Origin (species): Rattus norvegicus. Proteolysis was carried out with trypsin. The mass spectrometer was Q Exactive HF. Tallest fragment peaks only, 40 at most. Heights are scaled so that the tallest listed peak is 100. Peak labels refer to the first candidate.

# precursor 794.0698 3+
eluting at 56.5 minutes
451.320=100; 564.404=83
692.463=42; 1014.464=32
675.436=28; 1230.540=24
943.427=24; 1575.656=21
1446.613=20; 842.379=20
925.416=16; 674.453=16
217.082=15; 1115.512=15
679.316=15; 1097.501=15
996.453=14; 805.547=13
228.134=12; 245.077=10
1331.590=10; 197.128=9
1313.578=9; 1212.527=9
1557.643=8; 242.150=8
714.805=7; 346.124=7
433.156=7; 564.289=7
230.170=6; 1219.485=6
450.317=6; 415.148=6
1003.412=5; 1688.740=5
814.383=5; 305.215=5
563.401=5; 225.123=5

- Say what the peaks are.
  y(1)	451.320
y(2)	564.404
y(3)	692.463
y(4)	805.547
b(2)	228.134
b(5)	564.289
b(6)	679.316
b(7)	842.379
b(8)	943.427
b(9)	1014.464
b(10)	1115.512
b(11)	1230.540
b(12)	1331.590
b(13)	1446.613
b(14)	1575.656
b(15)	1688.740
y(3)-H2O	674.453
y(3)-NH3	675.436
b(8)-H2O	925.416
b(9)-H2O	996.453
b(10)-H2O	1097.501
b(11)-H2O	1212.527
b(12)-H2O	1313.578
b(13)-H2O²⁺	714.805
b(14)-H2O	1557.643
a(7)	814.383
internal TD	217.082
internal LQ	242.150
internal DE	245.077
internal TDE	346.124
internal TDTD	433.156
whole tag	305.215

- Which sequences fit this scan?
  VQAQHDYTATDTDELQLK[TMTpro] (confident, 99%)